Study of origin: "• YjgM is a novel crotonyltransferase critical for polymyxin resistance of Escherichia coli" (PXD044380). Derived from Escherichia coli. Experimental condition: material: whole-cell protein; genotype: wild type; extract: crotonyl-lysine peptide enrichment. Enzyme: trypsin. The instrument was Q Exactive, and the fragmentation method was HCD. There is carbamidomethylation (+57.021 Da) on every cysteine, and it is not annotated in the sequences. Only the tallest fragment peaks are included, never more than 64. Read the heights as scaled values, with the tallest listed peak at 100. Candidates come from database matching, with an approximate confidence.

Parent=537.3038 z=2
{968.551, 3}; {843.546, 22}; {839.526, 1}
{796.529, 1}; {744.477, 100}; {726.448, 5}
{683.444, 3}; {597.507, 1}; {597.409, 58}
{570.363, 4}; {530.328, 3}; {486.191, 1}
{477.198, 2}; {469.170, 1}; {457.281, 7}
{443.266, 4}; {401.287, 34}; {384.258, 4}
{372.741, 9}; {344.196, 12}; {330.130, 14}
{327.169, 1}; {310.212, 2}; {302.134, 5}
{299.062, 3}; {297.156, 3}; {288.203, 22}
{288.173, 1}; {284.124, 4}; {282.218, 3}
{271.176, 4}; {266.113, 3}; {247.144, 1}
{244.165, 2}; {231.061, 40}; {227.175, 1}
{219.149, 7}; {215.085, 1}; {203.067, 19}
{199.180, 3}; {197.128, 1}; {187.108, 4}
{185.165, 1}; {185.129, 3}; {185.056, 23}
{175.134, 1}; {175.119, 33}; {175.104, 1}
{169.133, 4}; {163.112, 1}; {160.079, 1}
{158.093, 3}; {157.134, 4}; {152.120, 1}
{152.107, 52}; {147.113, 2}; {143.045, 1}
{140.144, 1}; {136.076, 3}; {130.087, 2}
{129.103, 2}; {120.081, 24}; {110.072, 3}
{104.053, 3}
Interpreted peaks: 744.48 is y5, 597.41 is y4, 231.06 is b2, 401.29 is y3, 175.12 is y1, 120.08 is imm. F, 843.55 is y6, 288.20 is y2, 203.07 is a2, 330.13 is b3, 344.20 is internal FK[Crotonyl], 372.74 is y5^2, 457.28 is internal FK[Crotonyl]L, 219.15 is internal VF-28, 302.13 is a3, 570.36 is internal FK[Crotonyl]LL, 271.18 is y2-17, 443.27 is internal VFK[Crotonyl], 384.26 is y3-17, 158.09 is y1-17, 282.22 is internal K[Crotonyl]L-28, 199.18 is internal LL-28, 310.21 is internal K[Crotonyl]L, 477.20 is b4, 227.18 is internal LL, 247.14 is internal VF
Interpretation: DDVFK[Crotonyl]LLR (confidence 0.99)
PTMs: crotonylation on K5
Formula: C50H80N12O14
Calculated mass: 1072.5917 Da
Backbone bonds with an ion: 6 of 7
Species: Escherichia coli
Neutral mass: 1072.593 Da
Order taken from the database: none